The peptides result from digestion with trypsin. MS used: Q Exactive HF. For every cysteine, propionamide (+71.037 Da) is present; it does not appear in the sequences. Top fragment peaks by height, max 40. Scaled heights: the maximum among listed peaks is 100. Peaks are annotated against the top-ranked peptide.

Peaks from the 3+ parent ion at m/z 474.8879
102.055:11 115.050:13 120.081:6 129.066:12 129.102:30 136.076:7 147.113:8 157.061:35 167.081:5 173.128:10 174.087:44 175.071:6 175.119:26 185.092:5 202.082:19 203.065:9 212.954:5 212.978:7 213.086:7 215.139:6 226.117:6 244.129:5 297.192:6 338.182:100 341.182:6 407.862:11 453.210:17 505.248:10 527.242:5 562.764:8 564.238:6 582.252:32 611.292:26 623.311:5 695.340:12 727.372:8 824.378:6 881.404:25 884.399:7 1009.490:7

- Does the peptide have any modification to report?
  No modifications to list.

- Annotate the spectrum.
  175.119 y1, 338.182 y2, 453.210 y3, 582.252 y4, 695.340 y5, 824.378 y6, 881.404 y7, 1009.490 y8, 505.248 y8++, 562.764 y9++, 611.292 y10++, 407.862 y10+++, 202.082 b2, 564.238 y4-H2O, 174.087 a2, 167.081 int SP-H2O, 185.092 int SP, 213.086 int PD, 244.129 int DK, 341.182 int PDK, 102.055 immonium E, 136.076 immonium Y

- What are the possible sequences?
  {"NSPDKGEIEDYR": 0.99}